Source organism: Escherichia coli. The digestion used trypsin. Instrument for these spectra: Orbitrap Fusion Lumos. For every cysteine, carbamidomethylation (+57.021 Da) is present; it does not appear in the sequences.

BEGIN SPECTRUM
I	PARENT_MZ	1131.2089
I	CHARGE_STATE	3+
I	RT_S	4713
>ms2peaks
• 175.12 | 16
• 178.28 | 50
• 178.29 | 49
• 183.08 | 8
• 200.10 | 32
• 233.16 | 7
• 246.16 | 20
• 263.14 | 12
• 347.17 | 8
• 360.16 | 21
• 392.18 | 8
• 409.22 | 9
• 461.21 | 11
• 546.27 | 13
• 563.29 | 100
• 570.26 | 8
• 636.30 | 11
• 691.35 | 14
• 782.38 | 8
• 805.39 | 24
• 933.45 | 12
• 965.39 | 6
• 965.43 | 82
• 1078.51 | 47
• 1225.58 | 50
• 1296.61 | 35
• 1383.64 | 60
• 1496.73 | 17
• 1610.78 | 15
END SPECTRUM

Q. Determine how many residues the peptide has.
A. 31 residues in total.

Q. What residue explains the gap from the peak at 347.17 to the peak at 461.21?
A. The spacing of 114.04 matches asparagine (N), whose residue mass is 114.04.

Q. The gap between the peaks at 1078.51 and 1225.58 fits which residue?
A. The spacing of 147.07 matches phenylalanine (F), whose residue mass is 147.07.

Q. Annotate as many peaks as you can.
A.
| m/z | ion |
|---|---|
| 175.12 | y(1) |
| 246.16 | y(2) |
| 409.22 | y(3) |
| 563.29 | y(5) |
| 691.35 | y(6) |
| 805.39 | y(7) |
| 965.43 | y(8) |
| 1078.51 | y(9) |
| 1225.58 | y(10) |
| 1296.61 | y(11) |
| 1383.64 | y(12) |
| 1496.73 | y(13) |
| 1610.78 | y(14) |
| 200.10 | b(2) |
| 347.17 | b(3) |
| 461.21 | b(4) |
| 933.45 | b(8) |
| 546.27 | y(5)-NH3 |
| 183.08 | b(2)-NH3 |
| 360.16 | PFD internal |
| 392.18 | DLY internal |
| 636.30 | PFDLY internal |

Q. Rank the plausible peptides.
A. AQFNPFDLYLGTSAGAQNLSAFICNQPGYAR
Match confidence: very high

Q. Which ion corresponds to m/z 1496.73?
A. The ion y(13) gives the peak at m/z 1496.73; it corresponds to the last 13 residues (LSAFICNQPGYAR), charge 1+.

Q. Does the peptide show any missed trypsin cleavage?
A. No missed cleavages.